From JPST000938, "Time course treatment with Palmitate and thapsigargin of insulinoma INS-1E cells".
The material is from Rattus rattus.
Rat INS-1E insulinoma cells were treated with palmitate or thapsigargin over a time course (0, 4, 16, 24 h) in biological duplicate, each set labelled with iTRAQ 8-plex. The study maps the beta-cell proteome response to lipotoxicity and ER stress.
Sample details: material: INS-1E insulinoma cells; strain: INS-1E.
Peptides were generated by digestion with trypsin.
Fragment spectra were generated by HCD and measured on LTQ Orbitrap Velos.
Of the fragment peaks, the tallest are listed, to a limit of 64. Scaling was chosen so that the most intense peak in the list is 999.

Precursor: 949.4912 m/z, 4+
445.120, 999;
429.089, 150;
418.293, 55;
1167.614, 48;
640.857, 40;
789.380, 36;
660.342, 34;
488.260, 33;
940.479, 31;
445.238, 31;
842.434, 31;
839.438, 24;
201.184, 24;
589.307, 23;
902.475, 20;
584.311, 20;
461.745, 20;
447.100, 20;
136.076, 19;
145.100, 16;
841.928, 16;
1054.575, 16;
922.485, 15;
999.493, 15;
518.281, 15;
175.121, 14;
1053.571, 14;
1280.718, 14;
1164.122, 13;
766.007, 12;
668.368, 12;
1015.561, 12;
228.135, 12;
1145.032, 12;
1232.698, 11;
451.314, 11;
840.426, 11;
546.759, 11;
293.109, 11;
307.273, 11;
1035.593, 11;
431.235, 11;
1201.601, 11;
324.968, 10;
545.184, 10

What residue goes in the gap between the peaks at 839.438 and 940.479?
The separation is 101.041, consistent with threonine (T) at residue mass 101.048.

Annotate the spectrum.
b1 = 418.293; b7 = 1167.614; y9 = 789.380; y8 = 660.342; y6 = 488.260; b5 = 940.479; y18++ M+1 = 842.434; b4 = 839.438; y7 = 589.307; y10 = 902.475; Imm-Y = 136.076; y18++ = 841.928; b6 M+1 = 1054.575; b5-H2O = 922.485; y1 = 175.121; b6 = 1053.571; b8 = 1280.718; y11 = 1015.561; y23++ = 1145.032; b6-H2O = 1035.593; y5 = 431.235; y24++ = 1201.601

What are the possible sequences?
(+304.21)-IYEETLNILLYEAQDGRGPDNALLEATGGAAGR (0.99)

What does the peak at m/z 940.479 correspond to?
At m/z 940.479 the ion is b5, which denotes the first 5 residues (IYEET), charge 1+.

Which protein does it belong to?
BTB/POZ domain-containing adapter for CUL3-mediated RhoA degradation protein 3 (Kctd10, Q7TPL3, Rattus norvegicus), residues 249 to 281.

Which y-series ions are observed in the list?
y1, y5, y6, y7, y8, y9, y10, y11, y18, y23 and y24.